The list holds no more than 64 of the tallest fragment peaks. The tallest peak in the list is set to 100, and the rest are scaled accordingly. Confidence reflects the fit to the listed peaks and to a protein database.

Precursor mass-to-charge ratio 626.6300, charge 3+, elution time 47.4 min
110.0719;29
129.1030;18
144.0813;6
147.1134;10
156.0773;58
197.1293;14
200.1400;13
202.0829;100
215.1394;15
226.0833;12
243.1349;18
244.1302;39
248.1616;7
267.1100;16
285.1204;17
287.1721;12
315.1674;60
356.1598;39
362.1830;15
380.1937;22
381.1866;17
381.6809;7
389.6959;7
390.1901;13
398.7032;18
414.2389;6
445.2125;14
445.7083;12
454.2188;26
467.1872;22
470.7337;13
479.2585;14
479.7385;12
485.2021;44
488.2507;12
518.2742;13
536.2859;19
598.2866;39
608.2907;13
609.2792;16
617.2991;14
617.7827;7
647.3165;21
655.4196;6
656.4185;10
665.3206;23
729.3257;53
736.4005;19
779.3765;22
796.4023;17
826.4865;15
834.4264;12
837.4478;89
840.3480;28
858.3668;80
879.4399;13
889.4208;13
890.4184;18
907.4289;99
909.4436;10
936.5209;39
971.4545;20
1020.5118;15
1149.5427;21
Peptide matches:
1. ELHVGENQIEMLEAEH (confidence 99%)
Mods: none | Theoretical neutral mass: 1876.8625 Da | Precursor error: +3.0 ppm | Matched intensity: 58% | Cleavages seen: 14 of 15 | Source protein: Leucine-rich repeat-containing protein 40 (LRRC40, Q9H9A6) | Protein positions: 269-284 | Precursor neutral mass: 1876.868 Da | Order taken from the database: E1-L2
Ions assigned:
907.4289 b8+
858.3668 y7+
156.0773 y1+
729.3257 y6+
485.2021 y4+
356.1598 y3+
598.2866 y5+
110.0719 immonium H
840.3480 y7-H2O+
454.2188 b8++
665.3206 b6+
380.1937 b3+
779.3765 b7+
467.1872 y4-H2O+
647.3165 b6-H2O+
1149.5427 b10+
971.4545 y8+
536.2859 b5+
243.1349 b2+
285.1204 y2+
381.1866 b7-H2O++
267.1100 y2-H2O+
362.1830 b3-H2O+
1020.5118 b9+
215.1394 a2+
479.2585 b4+
445.2125 b8-H2O++
518.2742 b5-H2O+
889.4208 b8-H2O+
390.1901 b7++
879.4399 a8+
445.7083 b8-NH3++
381.6809 b7-NH3++

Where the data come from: The sample derives from Homo sapiens. Fragmented using HCD.